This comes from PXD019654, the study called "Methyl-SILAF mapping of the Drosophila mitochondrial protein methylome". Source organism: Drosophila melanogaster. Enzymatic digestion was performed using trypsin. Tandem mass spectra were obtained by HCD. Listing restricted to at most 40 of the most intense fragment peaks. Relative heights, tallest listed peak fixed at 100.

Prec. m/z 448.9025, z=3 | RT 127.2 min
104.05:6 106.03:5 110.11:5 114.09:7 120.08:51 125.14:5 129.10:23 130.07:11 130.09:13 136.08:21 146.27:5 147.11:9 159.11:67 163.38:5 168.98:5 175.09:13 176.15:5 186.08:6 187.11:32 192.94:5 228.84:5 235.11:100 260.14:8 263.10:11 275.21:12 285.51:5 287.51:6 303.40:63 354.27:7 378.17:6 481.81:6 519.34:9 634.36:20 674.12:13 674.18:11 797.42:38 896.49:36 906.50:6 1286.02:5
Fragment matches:
235.11,a2
159.11,int. SV-CO
120.08,Imm-F
797.42,y6
896.49,y7
187.11,int. SV
129.10,y1-H2O
136.08,Imm-Y
634.36,y5
130.09,y1-NH3
275.21,y2
263.10,b2
147.11,y1
519.34,y4
260.14,int. MK
104.05,Imm-M
378.17,int. VYD
Suggested sequence: DFSVVYDLMKK
Reliability: 0.99
PTMs: none; Formula: C62H97N13O18S; Error: +4.6 ppm; Explained intensity: 70%; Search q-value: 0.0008; Observed mass: 1343.686 Da; Order taken from the database: D1-F2, S3-V4, L8-M9